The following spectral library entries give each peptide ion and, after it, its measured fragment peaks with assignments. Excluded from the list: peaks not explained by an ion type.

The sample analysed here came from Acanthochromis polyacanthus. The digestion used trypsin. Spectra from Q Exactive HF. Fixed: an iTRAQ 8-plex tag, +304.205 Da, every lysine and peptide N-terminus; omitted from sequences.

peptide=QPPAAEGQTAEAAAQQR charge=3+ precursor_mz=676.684
[101.071, 7] <imm. Q>
[102.055, 6] <imm. E>
[175.119, 19] <y1>
[266.149, 5] <internal PPA>
[286.151, 5] <y2-NH3>
[303.177, 6] <y2>
[305.211, 9] <whole tag>
[337.187, 9] <internal PPAA>
[405.275, 7] <a1>
[431.234, 6] <y3>
[433.269, 100] <b1>
[466.229, 13] <internal PPAAE>
[502.276, 12] <y4>
[523.253, 4] <internal PPAAEG>
[573.318, 36] <y5>
[644.347, 22] <y6>
[698.413, 7] <b4>
[755.378, 4] <y7-H2O>
[769.443, 6] <b5>
[773.389, 21] <y7>
[844.422, 17] <y8>
[898.495, 5] <b6>
[945.471, 13] <y9>
[955.510, 4] <b7>
Match confidence: high, 99%